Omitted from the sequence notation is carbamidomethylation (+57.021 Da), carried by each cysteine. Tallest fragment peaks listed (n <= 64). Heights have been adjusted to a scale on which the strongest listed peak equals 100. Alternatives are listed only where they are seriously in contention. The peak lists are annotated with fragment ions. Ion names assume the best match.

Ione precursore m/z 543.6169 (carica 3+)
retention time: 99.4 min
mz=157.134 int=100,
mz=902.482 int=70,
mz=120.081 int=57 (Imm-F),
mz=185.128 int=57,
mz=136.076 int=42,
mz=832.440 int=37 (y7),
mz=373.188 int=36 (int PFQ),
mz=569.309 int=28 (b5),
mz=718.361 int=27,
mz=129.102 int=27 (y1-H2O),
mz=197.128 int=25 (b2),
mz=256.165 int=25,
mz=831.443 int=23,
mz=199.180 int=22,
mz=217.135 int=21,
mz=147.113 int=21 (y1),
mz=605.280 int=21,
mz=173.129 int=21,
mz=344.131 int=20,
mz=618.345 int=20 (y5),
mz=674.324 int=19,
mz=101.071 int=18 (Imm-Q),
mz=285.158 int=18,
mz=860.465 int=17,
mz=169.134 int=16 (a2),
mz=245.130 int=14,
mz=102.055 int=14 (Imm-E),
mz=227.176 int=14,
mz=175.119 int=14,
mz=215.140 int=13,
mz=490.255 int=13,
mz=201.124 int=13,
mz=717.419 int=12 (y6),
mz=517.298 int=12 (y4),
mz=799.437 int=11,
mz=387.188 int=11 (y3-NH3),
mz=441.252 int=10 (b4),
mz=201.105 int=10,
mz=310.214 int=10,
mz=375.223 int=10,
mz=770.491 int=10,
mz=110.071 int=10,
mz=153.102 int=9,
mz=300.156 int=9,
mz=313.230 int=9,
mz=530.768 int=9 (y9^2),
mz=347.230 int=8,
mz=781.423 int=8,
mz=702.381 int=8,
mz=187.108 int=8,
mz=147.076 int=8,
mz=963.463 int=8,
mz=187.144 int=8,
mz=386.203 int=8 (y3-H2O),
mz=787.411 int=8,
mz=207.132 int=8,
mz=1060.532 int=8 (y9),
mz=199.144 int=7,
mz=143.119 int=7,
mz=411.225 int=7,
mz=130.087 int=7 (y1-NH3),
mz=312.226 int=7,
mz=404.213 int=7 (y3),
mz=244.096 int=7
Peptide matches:
  PVPFQPMDVTLQEK [firm]
PTMs: none
Elemental formula: C74H117N17O22S
Bond coverage: 9 of 13
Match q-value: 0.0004
Measured neutral mass: 1627.829 Da
Order taken from the database: P1-V2, P3-F4, P6-M7, Q12-E13

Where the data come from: The proteins underwent trypsin digestion. The peptide ions were fragmented by HCD.